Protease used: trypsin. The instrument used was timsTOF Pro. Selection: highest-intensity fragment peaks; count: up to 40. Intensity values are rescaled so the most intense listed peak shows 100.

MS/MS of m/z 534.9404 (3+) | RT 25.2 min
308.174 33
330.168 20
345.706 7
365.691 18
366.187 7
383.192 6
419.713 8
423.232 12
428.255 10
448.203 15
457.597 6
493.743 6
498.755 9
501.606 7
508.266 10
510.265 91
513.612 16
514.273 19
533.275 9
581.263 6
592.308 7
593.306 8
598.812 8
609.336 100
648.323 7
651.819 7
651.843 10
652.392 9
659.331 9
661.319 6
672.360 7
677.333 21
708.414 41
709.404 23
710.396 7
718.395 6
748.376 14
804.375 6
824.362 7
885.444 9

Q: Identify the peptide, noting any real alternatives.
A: HVAPQGSAM(+15.99)VVSTFR
Confidence: very strong, 99%

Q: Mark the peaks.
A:
423.232 → y3
510.265 → y4
609.336 → y5
708.414 → y6
648.323 → y12++
308.174 → b3
533.275 → b5
677.333 → b7
748.376 → b8
448.203 → b9++
592.308 → y5-NH3
345.706 → y6-H2O++
419.713 → y7-NH3++
659.331 → b7-H2O
330.168 → b7-H2O++
365.691 → b8-H2O++